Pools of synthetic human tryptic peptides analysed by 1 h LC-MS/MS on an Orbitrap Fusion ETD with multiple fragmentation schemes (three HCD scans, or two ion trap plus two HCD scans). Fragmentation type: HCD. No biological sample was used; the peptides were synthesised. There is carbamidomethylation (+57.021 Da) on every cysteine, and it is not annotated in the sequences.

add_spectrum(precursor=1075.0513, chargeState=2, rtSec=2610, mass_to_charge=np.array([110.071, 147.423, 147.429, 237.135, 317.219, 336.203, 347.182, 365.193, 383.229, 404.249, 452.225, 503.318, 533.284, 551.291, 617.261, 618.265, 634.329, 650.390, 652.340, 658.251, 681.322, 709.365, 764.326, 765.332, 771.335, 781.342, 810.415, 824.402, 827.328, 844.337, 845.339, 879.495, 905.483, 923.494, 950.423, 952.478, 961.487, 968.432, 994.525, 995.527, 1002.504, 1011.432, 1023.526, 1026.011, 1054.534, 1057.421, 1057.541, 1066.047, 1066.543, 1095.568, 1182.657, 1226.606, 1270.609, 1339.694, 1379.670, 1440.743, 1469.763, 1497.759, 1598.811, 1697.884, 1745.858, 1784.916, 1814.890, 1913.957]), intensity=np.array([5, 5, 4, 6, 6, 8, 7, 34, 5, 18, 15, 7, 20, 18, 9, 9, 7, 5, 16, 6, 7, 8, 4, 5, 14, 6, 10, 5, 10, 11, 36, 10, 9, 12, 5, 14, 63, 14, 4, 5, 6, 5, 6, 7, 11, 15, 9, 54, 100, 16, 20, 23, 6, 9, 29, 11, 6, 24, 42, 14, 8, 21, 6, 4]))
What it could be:
  NLHSVTGTLMTDTQFVSAVK: 0.99
Precursor error: -0.2 ppm
Intensity explained: 68%
Bonds covered: 15 of 19
Measured neutral mass: 2148.088 Da
Order not shown by the fragments: N1-L2, T13-Q14, A18-K20
Explained peaks:
- 317.219: y3+
- 404.249: y4+
- 503.318: y5+
- 650.390: y6+
- 879.495: y8+
- 994.525: y9+
- 1095.568: y10+
- 1226.606: y11+
- 1339.694: y12+
- 1440.743: y13+
- 1497.759: y14+
- 1598.811: y15+
- 1697.884: y16+
- 1784.916: y17+
- 961.487: y18++
- 365.193: b3+
- 452.225: b4+
- 551.291: b5+
- 652.340: b6+
- 709.365: b7+
- 810.415: b8+
- 923.494: b9+
- 1054.534: b10+
- 1270.609: b12+
- 1745.858: b16+
- 347.182: b3-H2O+
- 533.284: b5-H2O+
- 634.329: b6-H2O+
- 905.483: b9-H2O+
- 1814.890: b17-H2O+
- 1066.047: precursor-H2O++
- 1066.543: precursor-NH3++
- 110.071: imm. H
- 995.527: y9+ isotope
Likely co-fragmented peptide: VHVSEEGTEPEAMLQVLGPK, 2+, precursor 1075.55. Ions: b2+ 237.135, b3+ 336.203, b6+ 681.322, b9+ 968.432, y11+ 1182.657, y14+ 1469.763, y18+ 1913.957